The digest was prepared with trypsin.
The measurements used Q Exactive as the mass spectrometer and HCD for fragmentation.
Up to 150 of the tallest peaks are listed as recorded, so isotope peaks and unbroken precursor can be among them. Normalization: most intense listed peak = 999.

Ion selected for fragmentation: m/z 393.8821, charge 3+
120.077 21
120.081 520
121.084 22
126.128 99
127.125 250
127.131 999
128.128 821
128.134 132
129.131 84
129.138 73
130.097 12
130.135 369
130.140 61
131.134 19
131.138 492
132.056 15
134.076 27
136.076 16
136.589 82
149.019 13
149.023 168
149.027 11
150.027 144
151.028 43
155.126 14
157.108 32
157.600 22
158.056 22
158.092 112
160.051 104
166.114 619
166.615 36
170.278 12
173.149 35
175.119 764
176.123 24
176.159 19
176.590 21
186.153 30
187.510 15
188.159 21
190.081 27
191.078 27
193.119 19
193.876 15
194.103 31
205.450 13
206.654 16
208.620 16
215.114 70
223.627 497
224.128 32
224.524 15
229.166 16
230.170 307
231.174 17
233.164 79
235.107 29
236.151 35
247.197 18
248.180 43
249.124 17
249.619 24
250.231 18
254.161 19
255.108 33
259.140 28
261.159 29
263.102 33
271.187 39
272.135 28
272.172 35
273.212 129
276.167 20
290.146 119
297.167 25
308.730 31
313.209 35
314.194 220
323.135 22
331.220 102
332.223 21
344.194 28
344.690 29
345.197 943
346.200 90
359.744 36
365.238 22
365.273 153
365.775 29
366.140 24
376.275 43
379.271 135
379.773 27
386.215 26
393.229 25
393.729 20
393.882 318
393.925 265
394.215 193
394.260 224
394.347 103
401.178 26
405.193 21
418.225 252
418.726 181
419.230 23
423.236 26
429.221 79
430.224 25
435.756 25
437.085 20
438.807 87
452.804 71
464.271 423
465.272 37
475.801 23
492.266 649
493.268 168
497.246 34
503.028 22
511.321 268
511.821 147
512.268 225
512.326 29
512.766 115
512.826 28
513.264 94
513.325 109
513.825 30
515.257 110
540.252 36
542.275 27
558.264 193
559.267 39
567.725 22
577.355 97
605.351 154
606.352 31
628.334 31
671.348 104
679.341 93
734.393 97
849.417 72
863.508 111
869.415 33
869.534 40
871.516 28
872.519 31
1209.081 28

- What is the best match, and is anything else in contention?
  [TMT6plex]-DFLEDRR [secure]

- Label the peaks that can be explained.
  Imm-F 120.08
Imm-F isotope 121.08
tag reporter 126.13
tag reporter 127.13
tag reporter 127.13
tag reporter 128.13
tag reporter 128.13
tag reporter 129.13
tag reporter 129.14
tag reporter 130.14
tag reporter 130.14
tag reporter 131.13
tag reporter 131.14
y1-H2O 157.11
y2-NH3++ 157.60
y1-NH3 158.09
y2++ 166.11
y2++ isotope 166.62
y1 175.12
y1 isotope 176.12
y3-NH3++ 215.11
y3++ 223.63
y3++ isotope 224.13
whole tag 230.17
whole tag isotope 231.17
int. FL-CO 233.16
int. FL 261.16
int. DR 272.14
y2-H2O 313.21
y2-NH3 314.19
y2 331.22
y2 isotope 332.22
y5++ 344.69
b1 345.20
b1 isotope 346.20
precursor+++ 393.88
precursor+++ isotope 394.22
int. EDR 401.18
y6++ 418.23
y6++ isotope 418.73
y6++ 2nd isotope 419.23
y3-NH3 429.22
y3-NH3 isotope 430.22
a2 464.27
a2 isotope 465.27
b2 492.27
b2 isotope 493.27
y4-NH3 558.26
y4-NH3 isotope 559.27
a3 577.36
b3 605.35
b3 isotope 606.35
y5-NH3 671.35
b4 734.39
b5 849.42

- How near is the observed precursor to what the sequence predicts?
  The error is -0.2 ppm, given a calculated m/z of 393.8822.